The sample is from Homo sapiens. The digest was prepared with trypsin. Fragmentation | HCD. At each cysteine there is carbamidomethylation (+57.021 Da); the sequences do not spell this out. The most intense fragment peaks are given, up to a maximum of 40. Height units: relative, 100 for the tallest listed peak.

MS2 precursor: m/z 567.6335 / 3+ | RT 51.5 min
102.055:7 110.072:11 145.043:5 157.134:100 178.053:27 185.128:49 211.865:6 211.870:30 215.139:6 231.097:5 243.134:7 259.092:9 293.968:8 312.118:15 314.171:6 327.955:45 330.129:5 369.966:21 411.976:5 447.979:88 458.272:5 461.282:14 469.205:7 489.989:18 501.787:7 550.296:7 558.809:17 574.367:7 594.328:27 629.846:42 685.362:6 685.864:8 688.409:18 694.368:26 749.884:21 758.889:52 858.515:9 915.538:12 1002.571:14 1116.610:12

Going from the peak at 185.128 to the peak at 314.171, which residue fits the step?
Gap 129.043: glutamate (E), residue mass 129.043.

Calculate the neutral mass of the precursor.
The calculation (m/z − 1.00728) × 3 returns 1699.879 Da.

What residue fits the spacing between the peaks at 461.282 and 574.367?
They sit 113.085 apart, and that matches leucine or isoleucine (L/I) (residue mass 113.084).

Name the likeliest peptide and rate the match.
ALEEAANSGGLNLSARK, probability 0.99

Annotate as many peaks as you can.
[(461.282, "y(4)"), (574.367, "y(5)"), (688.409, "y(6)"), (858.515, "y(8)"), (915.538, "y(9)"), (458.272, "y(9)(2+)"), (1002.571, "y(10)"), (501.787, "y(10)(2+)"), (1116.610, "y(11)"), (558.809, "y(11)(2+)"), (594.328, "y(12)(2+)"), (629.846, "y(13)(2+)"), (694.368, "y(14)(2+)"), (758.889, "y(15)(2+)"), (185.128, "b(2)"), (314.171, "b(3)"), (550.296, "y(11)-NH3(2+)"), (685.362, "y(14)-H2O(2+)"), (749.884, "y(15)-H2O(2+)"), (157.134, "a(2)"), (215.139, "internal-LE-CO"), (231.097, "internal-EE-CO"), (243.134, "internal-LE"), (259.092, "internal-EE"), (312.118, "internal-EEA-H2O"), (330.129, "internal-EEA"), (102.055, "imm E"), (685.864, "y(14)-H2O(2+) iso1")]